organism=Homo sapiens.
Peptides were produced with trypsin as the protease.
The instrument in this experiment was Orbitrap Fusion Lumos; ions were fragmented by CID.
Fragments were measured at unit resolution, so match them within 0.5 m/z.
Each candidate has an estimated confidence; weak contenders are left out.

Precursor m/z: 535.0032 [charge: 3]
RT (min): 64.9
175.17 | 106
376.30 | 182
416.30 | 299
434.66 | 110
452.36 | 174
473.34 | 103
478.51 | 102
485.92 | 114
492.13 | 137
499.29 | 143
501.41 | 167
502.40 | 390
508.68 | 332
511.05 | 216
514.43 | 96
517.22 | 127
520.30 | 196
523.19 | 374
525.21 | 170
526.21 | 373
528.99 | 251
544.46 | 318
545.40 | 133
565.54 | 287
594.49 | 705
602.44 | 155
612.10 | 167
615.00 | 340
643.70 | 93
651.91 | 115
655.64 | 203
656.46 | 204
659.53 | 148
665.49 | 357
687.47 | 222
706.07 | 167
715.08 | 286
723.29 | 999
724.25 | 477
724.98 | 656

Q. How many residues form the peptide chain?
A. Peptide length = 11 residues.

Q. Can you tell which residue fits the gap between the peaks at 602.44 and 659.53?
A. For a gap of 57.09, the match is glycine (G), with residue mass 57.02.

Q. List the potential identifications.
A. [+229.1629]-ADSVGK[+229.1629]LVTVR [99%]

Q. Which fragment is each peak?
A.
175.17 y1+
501.41 y7++
594.49 y9++
651.91 y10++
416.30 b2+
602.44 b4+
659.53 b5+
508.68 b6++
565.54 b7++
615.00 b8++
665.49 b9++
715.08 b10++
656.46 b9-H2O++
706.07 b10-H2O++

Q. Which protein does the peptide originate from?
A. DNA replication licensing factor MCM7 (MCM7, P33993), residues 154 to 164.

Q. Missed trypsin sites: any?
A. 1, located after K6.

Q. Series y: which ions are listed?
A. y1, y7, y9 and y10.